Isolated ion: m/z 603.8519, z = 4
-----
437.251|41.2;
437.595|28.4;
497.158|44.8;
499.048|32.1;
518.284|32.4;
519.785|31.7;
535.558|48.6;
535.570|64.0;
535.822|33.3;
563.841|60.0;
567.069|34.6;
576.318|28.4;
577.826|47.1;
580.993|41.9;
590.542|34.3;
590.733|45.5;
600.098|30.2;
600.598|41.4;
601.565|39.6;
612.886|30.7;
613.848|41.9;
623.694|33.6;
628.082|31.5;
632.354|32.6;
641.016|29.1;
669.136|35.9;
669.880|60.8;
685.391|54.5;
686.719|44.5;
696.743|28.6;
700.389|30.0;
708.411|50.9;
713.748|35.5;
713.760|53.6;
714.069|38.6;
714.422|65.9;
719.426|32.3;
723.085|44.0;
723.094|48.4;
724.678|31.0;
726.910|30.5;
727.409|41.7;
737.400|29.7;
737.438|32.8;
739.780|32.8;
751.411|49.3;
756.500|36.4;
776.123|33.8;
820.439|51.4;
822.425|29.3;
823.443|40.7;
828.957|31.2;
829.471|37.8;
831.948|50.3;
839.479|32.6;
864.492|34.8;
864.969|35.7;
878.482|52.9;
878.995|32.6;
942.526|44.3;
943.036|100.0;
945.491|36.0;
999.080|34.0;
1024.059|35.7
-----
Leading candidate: GTLRYKGYSKALNGFVKLGLIN
How sure: 99%
Elemental formula: C112H182N30O29
Explained intensity: 26%
Bond coverage: 12 of 21
From protein: Alpha-aminoadipic semialdehyde synthase, mitochondrial (Aass, Q99K67)
Species: Mus musculus
Neutral mass: 2411.378 Da
Order not fixed by the main ion series: G1-L3, R4-K6, G7-Y8, S9-K10, A11-L12, G14-F15, I21-N22
Fragment matches:
-----
437.251|41.2 <unassigned>;
437.595|28.4 <unassigned>;
497.158|44.8 <unassigned>;
499.048|32.1 <unassigned>;
518.284|32.4 <unassigned>;
519.785|31.7 <unassigned>;
535.558|48.6 <unassigned>;
535.570|64.0 <unassigned>;
535.822|33.3 <unassigned>;
563.841|60.0 <unassigned>;
567.069|34.6 <unassigned>;
576.318|28.4 <unassigned>;
577.826|47.1 <b10 2+>;
580.993|41.9 <unassigned>;
590.542|34.3 <unassigned>;
590.733|45.5 <unassigned>;
600.098|30.2 <unassigned>;
600.598|41.4 <unassigned>;
601.565|39.6 <unassigned>;
612.886|30.7 <unassigned>;
613.848|41.9 <unassigned>;
623.694|33.6 <unassigned>;
628.082|31.5 <unassigned>;
632.354|32.6 <unassigned>;
641.016|29.1 <unassigned>;
669.136|35.9 <unassigned>;
669.880|60.8 <b12 2+>;
685.391|54.5 <b19 3+>;
686.719|44.5 <unassigned>;
696.743|28.6 <unassigned>;
700.389|30.0 <unassigned>;
708.411|50.9 <unassigned>;
713.748|35.5 <unassigned>;
713.760|53.6 <unassigned>;
714.069|38.6 <unassigned>;
714.422|65.9 <y19 3+>;
719.426|32.3 <b6>;
723.085|44.0 <b20 3+>;
723.094|48.4 <unassigned>;
724.678|31.0 <unassigned>;
726.910|30.5 <b13 2+>;
727.409|41.7 <b13 2+ M+1>;
737.400|29.7 <unassigned>;
737.438|32.8 <y14 2+>;
739.780|32.8 <unassigned>;
751.411|49.3 <unassigned>;
756.500|36.4 <y7>;
776.123|33.8 <unassigned>;
820.439|51.4 <b15-NH3 2+>;
822.425|29.3 <unassigned>;
823.443|40.7 <unassigned>;
828.957|31.2 <b15 2+>;
829.471|37.8 <unassigned>;
831.948|50.3 <unassigned>;
839.479|32.6 <unassigned>;
864.492|34.8 <unassigned>;
864.969|35.7 <unassigned>;
878.482|52.9 <b16 2+>;
878.995|32.6 <unassigned>;
942.526|44.3 <b17 2+>;
943.036|100.0 <unassigned>;
945.491|36.0 <unassigned>;
999.080|34.0 <b18 2+>;
1024.059|35.7 <unassigned>
-----

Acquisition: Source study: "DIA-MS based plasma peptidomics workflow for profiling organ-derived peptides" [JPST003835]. Sample source (organism): Mus musculus. Recorded for this sample: material: liver; extract: endogenous peptide extract. A protease was not used on the sample before the peptides were measured. The instrument in this experiment was timsTOF HT.